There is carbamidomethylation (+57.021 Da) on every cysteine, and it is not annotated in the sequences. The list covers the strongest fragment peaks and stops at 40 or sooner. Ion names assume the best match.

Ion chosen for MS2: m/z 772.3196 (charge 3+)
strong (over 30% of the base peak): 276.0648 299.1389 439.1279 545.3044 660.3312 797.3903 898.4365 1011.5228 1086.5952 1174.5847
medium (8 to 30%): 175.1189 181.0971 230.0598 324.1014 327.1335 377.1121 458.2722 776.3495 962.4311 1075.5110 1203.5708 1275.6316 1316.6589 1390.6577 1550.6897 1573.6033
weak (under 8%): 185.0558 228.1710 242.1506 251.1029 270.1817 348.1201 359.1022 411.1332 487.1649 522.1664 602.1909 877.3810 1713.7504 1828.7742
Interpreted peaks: 175.1189 = y1 | 458.2722 = y4 | 545.3044 = y5 | 660.3312 = y6 | 797.3903 = y7 | 898.4365 = y8 | 1011.5228 = y9 | 1174.5847 = y10 | 1275.6316 = y11 | 1390.6577 = y12 | 1550.6897 = y13 | 1713.7504 = y14 | 1828.7742 = y15 | 327.1335 = b2 | 487.1649 = b3 | 602.1909 = b4 | 299.1389 = a2 | 276.0648 = CD internal | 324.1014 = YC internal | 359.1022 = CDT-H2O internal | 377.1121 = CDT internal | 439.1279 = YCD internal
Candidates, best first:
1. YYCDYCDTYLTHDSPSVR - 99%
Calculated monoisotopic mass: 2313.9307 Da | Bonds covered: 14 of 17 | Protein: U1 small nuclear ribonucleoprotein C (C1M270) | Position in protein: 4-21 | Taxon: Schistosoma mansoni | Stretches of unproven order: P15-V17
Apparently also in the isolation window: VKIQIWDTAGQER, charge 2, m/z 772.42; its peaks: 228.1710 = b2 | 776.3495 = y7 | 962.4311 = y8 | 1075.5110 = y9 | 1203.5708 = y10 | 1316.6589 = y11

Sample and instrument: The biological material was derived from Schistosoma mansoni. Recorded for this sample: material: esophageal fragment; time: adult, 45 days after mouse infection. Protease for the digest: trypsin.